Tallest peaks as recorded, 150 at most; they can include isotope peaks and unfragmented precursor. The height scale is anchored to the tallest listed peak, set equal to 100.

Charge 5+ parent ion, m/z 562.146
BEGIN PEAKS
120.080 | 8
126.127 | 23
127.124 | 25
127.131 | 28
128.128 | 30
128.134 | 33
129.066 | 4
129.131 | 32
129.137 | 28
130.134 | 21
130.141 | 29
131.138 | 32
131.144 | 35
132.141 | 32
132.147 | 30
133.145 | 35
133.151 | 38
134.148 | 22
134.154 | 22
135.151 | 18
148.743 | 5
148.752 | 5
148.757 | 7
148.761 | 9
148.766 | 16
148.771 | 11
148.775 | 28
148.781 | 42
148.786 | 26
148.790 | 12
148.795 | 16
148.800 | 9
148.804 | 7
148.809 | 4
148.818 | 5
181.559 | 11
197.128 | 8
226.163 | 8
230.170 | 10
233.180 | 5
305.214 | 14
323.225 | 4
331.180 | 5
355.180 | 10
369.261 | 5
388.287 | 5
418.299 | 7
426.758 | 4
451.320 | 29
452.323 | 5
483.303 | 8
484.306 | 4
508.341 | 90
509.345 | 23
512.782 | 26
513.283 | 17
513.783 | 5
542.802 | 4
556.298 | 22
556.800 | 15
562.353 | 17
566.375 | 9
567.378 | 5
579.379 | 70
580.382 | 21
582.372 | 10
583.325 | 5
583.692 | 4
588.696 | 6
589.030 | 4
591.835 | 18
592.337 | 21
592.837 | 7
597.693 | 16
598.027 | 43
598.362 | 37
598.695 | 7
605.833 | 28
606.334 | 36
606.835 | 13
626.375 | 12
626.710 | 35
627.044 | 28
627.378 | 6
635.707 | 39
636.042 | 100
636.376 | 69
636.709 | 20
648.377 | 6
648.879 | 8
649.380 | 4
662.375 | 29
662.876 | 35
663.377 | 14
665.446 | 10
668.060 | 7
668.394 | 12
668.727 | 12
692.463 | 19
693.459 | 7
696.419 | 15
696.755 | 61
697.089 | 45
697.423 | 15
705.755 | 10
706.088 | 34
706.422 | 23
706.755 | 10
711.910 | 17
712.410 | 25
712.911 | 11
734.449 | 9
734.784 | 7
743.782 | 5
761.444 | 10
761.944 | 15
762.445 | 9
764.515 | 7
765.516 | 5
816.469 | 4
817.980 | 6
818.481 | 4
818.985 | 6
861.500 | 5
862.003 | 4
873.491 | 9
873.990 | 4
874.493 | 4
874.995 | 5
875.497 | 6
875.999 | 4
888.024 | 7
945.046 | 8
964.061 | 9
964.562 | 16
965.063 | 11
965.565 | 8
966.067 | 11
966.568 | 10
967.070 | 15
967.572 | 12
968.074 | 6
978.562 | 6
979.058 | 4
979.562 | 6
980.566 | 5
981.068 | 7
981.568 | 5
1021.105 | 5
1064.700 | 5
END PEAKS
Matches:
1) (+304.21)-MFLRGDSVIVVLRNPLIAGK(+304.21) (prob. 99%)
Mods: a TMTpro tag on the N-terminus and a TMTpro tag on K20
Formula: C116[13C]14H222N30[15N]4O31S
Backbone bonds with an ion: 16 of 19
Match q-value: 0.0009
Protein match: Small nuclear ribonucleoprotein Sm D2 (SNRPD2, P62316)
Protein positions: 99-118
Neutral mass: 2805.694 Da
Annotated peaks: y1 at 451.320 | y1++ at 226.163 | y2 at 508.341 | y3 at 579.379 | y4 at 692.463 | b2 at 583.325 | b4++ at 426.758 | b6++ at 512.782 | b7++ at 556.298 | b8++ at 605.833 | b9++ at 662.375 | b10++ at 711.910 | b11++ at 761.444 | b12++ at 817.980 | b13+++ at 597.693 | b14+++ at 635.707 | b15+++ at 668.060 | b16+++ at 705.755 | VLR internal at 369.261 | VLRN internal at 483.303 | imm F at 120.080 | tag ion at 305.214 | reporter ion at 126.127 | reporter ion at 127.124 | reporter ion at 127.131 | reporter ion at 128.128 | reporter ion at 128.134 | reporter ion at 129.131 | reporter ion at 129.137 | reporter ion at 130.134 | reporter ion at 130.141 | reporter ion at 131.138 | reporter ion at 131.144 | reporter ion at 132.141 | reporter ion at 132.147 | reporter ion at 133.145 | reporter ion at 133.151 | reporter ion at 134.148 | reporter ion at 134.154 | reporter ion at 135.151 | y1 13C at 452.323 | VLRN internal 13C at 484.306 | y2 13C at 509.345 | b6++ 13C at 513.283 | b6++ 13C2 at 513.783 | b7++ 13C at 556.800 | y3 13C at 580.382 | b8++ 13C at 606.334 | b8++ 13C2 at 606.835 | b9++ 13C at 662.876 | b9++ 13C2 at 663.377 | b15+++ 13C at 668.394 | b15+++ 13C2 at 668.727 | b10++ 13C at 712.410 | b10++ 13C2 at 712.911 | b11++ 13C at 761.944 | b11++ 13C2 at 762.445 | b12++ 13C at 818.481 | b12++ 13C2 at 818.985

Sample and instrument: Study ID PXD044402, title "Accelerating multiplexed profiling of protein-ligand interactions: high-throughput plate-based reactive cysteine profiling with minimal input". This sample is of Homo sapiens origin. Digestion of the proteins employed trypsin. For these measurements the instrument was Orbitrap Eclipse and fragmentation was done by HCD.